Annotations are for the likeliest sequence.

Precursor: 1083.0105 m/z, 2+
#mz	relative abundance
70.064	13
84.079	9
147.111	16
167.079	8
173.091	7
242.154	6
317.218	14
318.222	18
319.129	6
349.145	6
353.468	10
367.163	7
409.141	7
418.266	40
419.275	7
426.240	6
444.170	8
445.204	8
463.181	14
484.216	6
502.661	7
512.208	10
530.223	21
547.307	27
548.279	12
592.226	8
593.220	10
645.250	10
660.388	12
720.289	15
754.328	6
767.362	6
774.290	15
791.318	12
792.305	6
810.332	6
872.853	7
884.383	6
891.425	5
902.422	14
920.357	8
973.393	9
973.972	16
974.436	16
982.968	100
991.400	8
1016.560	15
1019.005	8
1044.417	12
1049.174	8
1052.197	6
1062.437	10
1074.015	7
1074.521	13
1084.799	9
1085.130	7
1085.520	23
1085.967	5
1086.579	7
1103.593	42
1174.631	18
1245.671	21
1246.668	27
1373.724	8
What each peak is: 147.111: y1+ | 317.218: y3+ | 418.266: y4+ | 547.307: y5+ | 660.388: y6+ | 1016.560: y9+ | 1103.593: y10+ | 1174.631: y11+ | 1245.671: y12+ | 1373.724: y13+ | 982.968: y18++ | 792.305: b7+ | 920.357: b8+ | 991.400: b9+ | 1062.437: b10+ | 1086.579: y10-NH3+ | 973.972: y18-H2O++ | 367.163: b4-H2O+ | 530.223: b5-H2O+ | 645.250: b6-H2O+ | 774.290: b7-H2O+ | 973.393: b9-H2O+ | 1044.417: b10-H2O+ | 173.091: a2+ | 1074.015: p-H2O++ | 444.170: DEQA internal | 463.181: PSYD internal | 592.226: PSYDE internal | 70.064: imm P | 84.079: imm K-NH3 | 1074.521: p-H2O++ isotope | 1246.668: y12+ isotope
Matches:
1) EAPSYDEQAASNELLETGIK 99%
Mods: none | Chemical formula: C92H145N23O37 | Calculated mass: 2164.0172 Da | Error: -5.0 ppm | Matched intensity: 66% | Bonds covered: 11 of 19 | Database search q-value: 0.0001 | Taxon: Methylotuvimicrobium alcaliphilum | Observed mass: 2164.006 Da

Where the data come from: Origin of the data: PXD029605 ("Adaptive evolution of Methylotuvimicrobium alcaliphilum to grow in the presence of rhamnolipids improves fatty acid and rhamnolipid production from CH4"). The sample is from Methylotuvimicrobium alcaliphilum 20Z. Batch cultures in 10 ml Pi medium (3% NaCl) under methane:air at 30°C; cells harvested at 24 and 48 h, stored at −80°C; whole-proteome digestion and LC-MS/MS per published protocol; label-free NSAF quantification. Sample conditions: material: cells; medium: Pi medium with methane. Digested with trypsin. MS instrument: 6550 iFunnel Q-TOF LC/MS.